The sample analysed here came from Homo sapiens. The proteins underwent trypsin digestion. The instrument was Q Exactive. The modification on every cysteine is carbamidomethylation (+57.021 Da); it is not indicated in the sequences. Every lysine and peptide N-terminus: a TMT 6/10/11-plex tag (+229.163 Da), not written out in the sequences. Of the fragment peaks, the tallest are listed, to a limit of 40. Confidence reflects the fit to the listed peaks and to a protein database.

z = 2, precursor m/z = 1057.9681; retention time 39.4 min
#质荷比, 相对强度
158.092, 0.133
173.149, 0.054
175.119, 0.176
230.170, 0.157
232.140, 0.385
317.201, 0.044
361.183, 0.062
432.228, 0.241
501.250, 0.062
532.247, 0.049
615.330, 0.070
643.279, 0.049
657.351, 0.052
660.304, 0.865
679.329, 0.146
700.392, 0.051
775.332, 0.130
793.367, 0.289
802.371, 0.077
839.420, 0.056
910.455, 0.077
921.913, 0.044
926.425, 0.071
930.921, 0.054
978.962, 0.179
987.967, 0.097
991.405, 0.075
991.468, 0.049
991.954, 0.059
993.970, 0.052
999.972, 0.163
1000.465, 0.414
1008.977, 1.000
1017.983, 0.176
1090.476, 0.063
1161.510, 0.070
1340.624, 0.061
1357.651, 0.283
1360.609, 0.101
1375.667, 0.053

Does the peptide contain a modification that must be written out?
Reportable modification: yes; phosphorylation on S3.

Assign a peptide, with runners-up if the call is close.
SDS(ph)RAQAVSEDAGGNEGR
Estimated probability: 99%
Competing matches: none

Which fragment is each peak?
175.12 y1+ +R, 232.14 y2+ +G, 361.18 y3+ +E, 532.25 y5+ +GN, 660.30 y7+ +AG, 775.33 y8+ +D, 991.41 y10+ +SE, 1090.48 y11+ +V, 1161.51 y12+ +A, 1360.61 y14+ +AQ, 317.20 b1+ +S, 432.23 b2+ +D, 158.09 y1-NH3+, 643.28 y7-NH3+, 793.37 y16-H3PO4++, 501.25 b3-H3PO4+, 657.35 b4-H3PO4+, 1357.65 b11-H3PO4+, 679.33 b11-H3PO4++, 1008.98 p-H3PO4++, 230.17 tag ion

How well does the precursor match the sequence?
The expected m/z is 1057.9687, making the error -0.6 ppm.

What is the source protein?
Eukaryotic translation initiation factor 3 subunit B (EIF3B, P55884), residues 117 to 134.